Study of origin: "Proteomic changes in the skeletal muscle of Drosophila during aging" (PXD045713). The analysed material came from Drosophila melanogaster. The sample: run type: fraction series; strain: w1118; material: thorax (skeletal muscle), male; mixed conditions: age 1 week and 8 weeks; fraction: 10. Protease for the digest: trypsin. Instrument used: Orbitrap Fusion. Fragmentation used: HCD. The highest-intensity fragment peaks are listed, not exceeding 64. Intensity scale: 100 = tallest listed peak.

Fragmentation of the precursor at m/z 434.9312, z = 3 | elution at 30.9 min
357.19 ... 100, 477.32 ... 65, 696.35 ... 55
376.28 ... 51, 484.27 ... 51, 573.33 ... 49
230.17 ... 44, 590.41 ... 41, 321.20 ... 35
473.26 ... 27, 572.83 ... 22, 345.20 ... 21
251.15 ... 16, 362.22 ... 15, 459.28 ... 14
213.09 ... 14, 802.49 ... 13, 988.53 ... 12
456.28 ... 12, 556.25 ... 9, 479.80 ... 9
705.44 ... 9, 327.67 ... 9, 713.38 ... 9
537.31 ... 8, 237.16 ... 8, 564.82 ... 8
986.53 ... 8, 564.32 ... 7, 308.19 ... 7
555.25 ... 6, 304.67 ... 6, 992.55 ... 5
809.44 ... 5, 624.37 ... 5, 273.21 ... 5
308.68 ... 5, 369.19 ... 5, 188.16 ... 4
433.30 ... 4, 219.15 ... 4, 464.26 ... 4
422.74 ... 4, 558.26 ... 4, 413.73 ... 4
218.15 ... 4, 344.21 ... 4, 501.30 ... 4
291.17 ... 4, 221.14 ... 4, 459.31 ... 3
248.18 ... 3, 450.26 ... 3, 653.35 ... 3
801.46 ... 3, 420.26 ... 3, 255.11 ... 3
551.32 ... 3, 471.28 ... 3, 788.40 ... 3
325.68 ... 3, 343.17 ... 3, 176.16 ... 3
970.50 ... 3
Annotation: 213.09 [internal PD] | 230.17 [whole tag] | 251.15 [b2^2] | 291.17 [b3-NH3^2] | 344.21 [y4-H2O^2] | 345.20 [b1] | 357.19 [b4^2] | 369.19 [internal RPD] | 376.28 [y1] | 413.73 [b5^2] | 459.31 [y2-H2O] | 464.26 [b6^2] | 471.28 [y6-NH3^2] | 477.32 [y2] | 479.80 [y6^2] | 484.27 [b2-NH3] | 501.30 [b2] | 590.41 [y3] | 696.35 [b4-NH3] | 705.44 [y4] | 713.38 [b4] | 802.49 [y5] | 809.44 [b5-NH3]
What it could be:
* [+229.1629]-DRPDLTK[+229.1629] (0.99)
Modifications: a TMT 6/10/11-plex tag on the N-terminus and a TMT 6/10/11-plex tag on K7
Monoisotopic mass: 1301.7709 Da
Error: +0.7 ppm
Share of listed intensity explained: 60%
Cleavages seen: 6 of 6
Precursor neutral mass: 1301.772 Da